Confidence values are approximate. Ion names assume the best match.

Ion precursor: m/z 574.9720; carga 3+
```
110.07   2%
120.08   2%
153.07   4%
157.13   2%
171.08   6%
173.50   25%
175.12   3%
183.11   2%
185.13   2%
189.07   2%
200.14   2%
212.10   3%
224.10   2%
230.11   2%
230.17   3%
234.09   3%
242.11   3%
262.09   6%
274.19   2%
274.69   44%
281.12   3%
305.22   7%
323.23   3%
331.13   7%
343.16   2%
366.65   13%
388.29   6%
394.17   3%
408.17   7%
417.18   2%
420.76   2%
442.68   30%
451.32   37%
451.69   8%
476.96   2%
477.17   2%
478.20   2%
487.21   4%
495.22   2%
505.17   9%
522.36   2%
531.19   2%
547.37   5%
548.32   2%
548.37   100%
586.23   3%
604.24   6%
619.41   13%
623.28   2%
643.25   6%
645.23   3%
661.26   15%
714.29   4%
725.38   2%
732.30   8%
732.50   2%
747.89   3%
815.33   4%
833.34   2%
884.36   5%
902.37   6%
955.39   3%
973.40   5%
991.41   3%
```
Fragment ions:
ion	m/z
internal AL-28	157.13
internal AL	185.13
internal GAT-18	212.10
internal GAT	230.11
a2	234.09
b2	262.09
y2^2+	274.69
tag ion	305.22
internal GGEV	343.16
y1	451.32
a5	477.17
b5	505.17
y2	548.37
b6-18	586.23
b6	604.24
y3	619.41
b7-18	643.25
b7	661.26
b8-18	714.29
b8	732.30
y4	732.50
b9-18	815.33
b9	833.34
b10-18	902.37
b11-18	973.40
b11	991.41
Assignment: C(+57.02)TGGEVGATSALAPK(+304.21)
Conf.: very strong, 99%
Next best: none in contention
PTMs: carbamidomethylation on C1 and a TMTpro tag on K15
Precursor mass error: -0.1 ppm
Intensity explained: 62%
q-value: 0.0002
Protein: Large ribosomal subunit protein uL11 (Rpl12, P35979)
Position in protein: 17-31
Protein's organism: Mus musculus
Residues the ladder does not order: C1-T2, G3-E5, S10-A11

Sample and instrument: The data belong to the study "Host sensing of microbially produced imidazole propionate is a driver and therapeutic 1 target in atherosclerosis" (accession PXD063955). Source species: Mus musculus. The enzyme used for digestion was trypsin. Acquisition: HCD on Orbitrap Fusion.